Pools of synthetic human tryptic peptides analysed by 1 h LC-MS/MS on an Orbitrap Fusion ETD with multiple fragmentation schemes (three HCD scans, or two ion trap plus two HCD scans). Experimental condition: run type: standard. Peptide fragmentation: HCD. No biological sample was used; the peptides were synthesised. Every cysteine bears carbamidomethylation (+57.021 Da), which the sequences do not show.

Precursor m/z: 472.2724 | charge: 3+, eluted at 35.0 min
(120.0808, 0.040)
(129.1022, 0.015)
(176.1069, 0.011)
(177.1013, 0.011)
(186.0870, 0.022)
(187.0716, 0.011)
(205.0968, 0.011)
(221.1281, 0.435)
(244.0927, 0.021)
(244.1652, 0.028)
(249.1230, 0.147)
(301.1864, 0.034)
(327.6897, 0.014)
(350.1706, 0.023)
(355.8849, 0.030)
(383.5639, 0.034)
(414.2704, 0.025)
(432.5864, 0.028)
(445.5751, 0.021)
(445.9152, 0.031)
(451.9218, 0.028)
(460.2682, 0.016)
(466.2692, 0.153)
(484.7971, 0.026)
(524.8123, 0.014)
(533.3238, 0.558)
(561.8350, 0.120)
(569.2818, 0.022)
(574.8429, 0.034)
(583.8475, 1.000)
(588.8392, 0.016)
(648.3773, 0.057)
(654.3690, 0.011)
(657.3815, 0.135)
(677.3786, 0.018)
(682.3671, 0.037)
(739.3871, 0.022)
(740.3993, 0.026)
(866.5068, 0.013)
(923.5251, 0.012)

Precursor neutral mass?
Subtract 1.00728 from the m/z and multiply the result by 3: 1413.795 Da.

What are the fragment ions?
y2 244.17, y3 301.19, y4 414.27, y9^2 484.80, y10^2 533.32, y10^3 355.88, y11^2 583.85, y12^2 657.38, b2 249.12, b3 350.17, y1-H2O 129.10, y10-NH3^2 524.81, y11-H2O^2 574.84, y12-H2O^2 648.38, a2 221.13, prec-H2O^3 466.27, immonium F 120.08

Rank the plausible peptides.
TFTPGRELVLGPK
Confidence in the match: 0.99